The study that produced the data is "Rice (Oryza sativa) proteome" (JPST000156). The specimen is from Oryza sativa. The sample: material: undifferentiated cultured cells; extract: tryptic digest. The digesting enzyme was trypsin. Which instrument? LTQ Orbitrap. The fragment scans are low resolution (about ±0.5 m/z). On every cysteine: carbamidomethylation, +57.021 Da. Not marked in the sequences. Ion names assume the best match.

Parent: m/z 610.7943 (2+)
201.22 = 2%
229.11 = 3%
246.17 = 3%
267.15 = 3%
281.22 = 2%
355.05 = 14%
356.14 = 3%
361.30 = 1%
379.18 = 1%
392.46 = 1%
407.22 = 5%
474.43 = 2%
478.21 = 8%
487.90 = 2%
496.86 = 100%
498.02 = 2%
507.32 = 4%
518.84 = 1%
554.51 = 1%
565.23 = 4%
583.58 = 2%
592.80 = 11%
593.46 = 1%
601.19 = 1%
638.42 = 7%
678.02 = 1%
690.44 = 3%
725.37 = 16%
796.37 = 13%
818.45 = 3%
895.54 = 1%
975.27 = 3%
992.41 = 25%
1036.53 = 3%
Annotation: 507.32 y5 | 638.42 y6 | 725.37 y7 | 796.37 y8 | 992.41 y10 | 496.86 y10^2 | 229.11 b2 | 487.90 y10-H2O^2 | 407.22 b4-H2O | 478.21 b5-H2O | 565.23 b6-H2O
Proposed peptide: EVPVASMDTSGK (near certain)
Mods: none
Elemental formula: C50H85N13O20S
Calculated mass: 1219.5755 Da
Precursor mass error: -1.2 ppm
Explained intensity: 74%
Bonds covered: 5 of 11
Observed mass: 1219.574 Da
Order taken from the database: E1-V2, P3-V4, D8-K12